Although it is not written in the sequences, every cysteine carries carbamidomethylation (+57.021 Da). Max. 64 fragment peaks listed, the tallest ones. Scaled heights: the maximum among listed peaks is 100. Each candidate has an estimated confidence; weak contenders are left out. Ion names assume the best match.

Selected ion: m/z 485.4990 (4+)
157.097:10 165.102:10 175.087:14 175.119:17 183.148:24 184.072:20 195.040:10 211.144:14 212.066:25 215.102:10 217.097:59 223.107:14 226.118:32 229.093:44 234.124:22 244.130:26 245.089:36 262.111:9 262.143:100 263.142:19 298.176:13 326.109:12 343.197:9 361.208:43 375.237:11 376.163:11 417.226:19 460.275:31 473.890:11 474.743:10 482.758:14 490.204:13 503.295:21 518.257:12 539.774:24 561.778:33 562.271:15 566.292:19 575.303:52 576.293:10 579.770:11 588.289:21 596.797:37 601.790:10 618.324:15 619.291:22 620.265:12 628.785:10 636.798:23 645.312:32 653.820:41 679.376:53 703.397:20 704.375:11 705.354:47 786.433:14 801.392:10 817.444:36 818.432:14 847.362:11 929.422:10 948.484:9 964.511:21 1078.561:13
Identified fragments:
| m/z | ion |
|---|---|
| 175.119 | y1 |
| 375.237 | y3 |
| 503.295 | y4 |
| 618.324 | y5 |
| 705.354 | y6 |
| 417.226 | y7++ |
| 948.484 | y8 |
| 474.743 | y8++ |
| 518.257 | y9++ |
| 561.778 | y10++ |
| 619.291 | y11++ |
| 817.444 | b7 |
| 343.197 | b6-NH3++ |
Suggested sequence: IKPLSYDSSDKSDQSLR
Assignment confidence: high
Modified residues: none
Elemental formula: C82H135N23O31
Calculated mass: 1937.9694 Da
Intensity explained: 19%
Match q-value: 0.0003
Neutral mass: 1937.967 Da
Residues the ladder does not order: I1-Y6, S15-L16
Probably co-isolated: FNNNFNKDVVDK (3+), giving y2 262.143, y3 361.208, b3 376.163, y4 460.275, b4 490.204, y5 575.303, y6 703.397, y8 964.511, y9 1078.561

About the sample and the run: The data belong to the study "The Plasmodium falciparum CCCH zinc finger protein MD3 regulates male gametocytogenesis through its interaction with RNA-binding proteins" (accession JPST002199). Experimental condition: organism: Plasmodium falciparum. Digestion was done with trypsin. Method used for fragmentation: HCD.